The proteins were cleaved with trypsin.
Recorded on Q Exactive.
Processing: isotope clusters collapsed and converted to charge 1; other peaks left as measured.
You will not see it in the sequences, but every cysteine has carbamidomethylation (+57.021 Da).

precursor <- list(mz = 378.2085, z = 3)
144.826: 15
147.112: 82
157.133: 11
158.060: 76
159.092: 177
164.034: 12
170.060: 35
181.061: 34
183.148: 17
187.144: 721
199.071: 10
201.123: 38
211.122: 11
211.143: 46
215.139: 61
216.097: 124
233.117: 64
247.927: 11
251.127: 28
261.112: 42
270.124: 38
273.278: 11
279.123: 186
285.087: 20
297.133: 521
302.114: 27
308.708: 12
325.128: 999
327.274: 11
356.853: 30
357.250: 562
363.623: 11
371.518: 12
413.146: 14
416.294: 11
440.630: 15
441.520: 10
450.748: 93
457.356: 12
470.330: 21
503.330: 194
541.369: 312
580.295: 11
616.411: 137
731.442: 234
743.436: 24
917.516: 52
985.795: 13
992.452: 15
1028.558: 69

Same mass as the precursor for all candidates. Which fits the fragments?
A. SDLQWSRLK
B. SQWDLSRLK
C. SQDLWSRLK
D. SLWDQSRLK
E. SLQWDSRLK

Select B (SQWDLSRLK). Matching b and y ions: 3 for A, 8 for B, 5 for C, 4 for D and 4 for E.

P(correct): 99%
Peak labels: 147.112: y1 | 159.092: imm. W | 199.071: b2-NH3 | 216.097: b2 | 308.708: y5²⁺ | 416.294: y3 | 450.748: y7-NH3²⁺ | 503.330: y4 | 616.411: y5 | 731.442: y6 | 917.516: y7 | 1028.558: y8-NH3